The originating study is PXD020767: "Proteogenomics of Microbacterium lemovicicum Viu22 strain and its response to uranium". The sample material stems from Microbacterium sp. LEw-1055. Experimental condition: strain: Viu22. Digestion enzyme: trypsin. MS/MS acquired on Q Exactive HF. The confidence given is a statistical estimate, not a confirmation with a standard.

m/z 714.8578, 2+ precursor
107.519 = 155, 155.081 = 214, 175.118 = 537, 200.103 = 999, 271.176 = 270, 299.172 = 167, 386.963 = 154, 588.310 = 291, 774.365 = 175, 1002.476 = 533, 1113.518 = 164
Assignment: AGAVQDLADQGIDR, probability 90%
Mods: none | Theoretical neutral mass: 1427.7005 Da | Matched intensity: 86% | Measured neutral mass: 1427.701 Da | Order not shown by the fragments: A1-A3, D6-L7, A8-D9, Q10-D13
Identified fragments: y1 = 175.118, y5 = 588.310, y7 = 774.365, y9 = 1002.476, b3 = 200.103, b4 = 299.172, y10-NH3 = 1113.518, a4 = 271.176